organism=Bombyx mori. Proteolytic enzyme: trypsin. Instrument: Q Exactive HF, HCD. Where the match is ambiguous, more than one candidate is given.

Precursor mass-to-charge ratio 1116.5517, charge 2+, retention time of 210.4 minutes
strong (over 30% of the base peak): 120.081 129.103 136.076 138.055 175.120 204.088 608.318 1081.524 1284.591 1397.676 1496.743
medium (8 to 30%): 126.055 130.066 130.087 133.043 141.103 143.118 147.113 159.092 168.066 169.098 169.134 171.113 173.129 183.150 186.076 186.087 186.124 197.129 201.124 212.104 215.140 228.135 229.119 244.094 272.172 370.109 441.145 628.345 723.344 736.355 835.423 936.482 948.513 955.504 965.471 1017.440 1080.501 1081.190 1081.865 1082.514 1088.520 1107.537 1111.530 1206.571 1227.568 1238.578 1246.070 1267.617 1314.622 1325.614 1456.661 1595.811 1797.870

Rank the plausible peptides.
* YGITSDVVLGFDELDGYVNR | 0.99

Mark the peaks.
136.08 → imm. Y
1284.59 → y11
120.08 → imm. F
1397.68 → y12
608.32 → y5
175.12 → y1
1496.74 → y13
201.12 → LD-CO internal
1080.50 → y9
1227.57 → y10
215.14 → IT internal
143.12 → GI-CO internal
965.47 → y8
229.12 → LD internal
835.42 → b8
197.13 → IT-H2O internal
736.36 → b7
948.51 → b9
1107.54 → precursor-H2O++
171.11 → GI internal
723.34 → y6
1595.81 → y14
1267.62 → b12
1797.87 → y16

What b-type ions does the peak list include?
b7, b8, b9 and b12.

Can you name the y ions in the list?
y1, y5, y6, y8, y9, y10, y11, y12, y13, y14 and y16.